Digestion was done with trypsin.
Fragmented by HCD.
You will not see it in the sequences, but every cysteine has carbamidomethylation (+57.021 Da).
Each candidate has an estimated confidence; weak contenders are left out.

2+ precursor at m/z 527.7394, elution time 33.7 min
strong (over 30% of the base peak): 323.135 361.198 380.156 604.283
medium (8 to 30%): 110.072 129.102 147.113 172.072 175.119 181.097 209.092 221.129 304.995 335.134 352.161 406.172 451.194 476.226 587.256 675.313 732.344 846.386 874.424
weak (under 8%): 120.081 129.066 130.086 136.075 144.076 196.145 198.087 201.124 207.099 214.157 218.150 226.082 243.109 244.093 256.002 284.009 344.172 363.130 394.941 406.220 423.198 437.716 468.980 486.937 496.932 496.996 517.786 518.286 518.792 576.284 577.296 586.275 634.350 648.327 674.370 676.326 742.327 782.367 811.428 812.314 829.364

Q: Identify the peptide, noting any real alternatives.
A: [-17.0265]-QPNGAQDWR
Posterior probability: 0.99

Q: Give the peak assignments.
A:
* 129.07 = int GA
* 144.08 = int NG-28
* 172.07 = int NG
* 175.12 = y1
* 181.10 = a2
* 209.09 = b2
* 243.11 = int NGA
* 244.09 = int QD
* 323.14 = b3
* 344.17 = y2-17
* 352.16 = a4
* 361.20 = y2
* 363.13 = b4-17
* 380.16 = b4
* 423.20 = a5
* 451.19 = b5
* 476.23 = y3
* 586.28 = y4-18
* 587.26 = y4-17
* 604.28 = y4
* 732.34 = y6
* 829.36 = y7-17
* 846.39 = y7

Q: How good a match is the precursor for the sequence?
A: The deviation from the calculated m/z of 527.7387 is +1.4 ppm.

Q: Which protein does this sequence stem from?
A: Proline and serine-rich protein 2 (PROSER2, Q86WR7), residues 388 to 396.

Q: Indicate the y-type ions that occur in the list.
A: y1, y2, y3, y4, y6 and y7.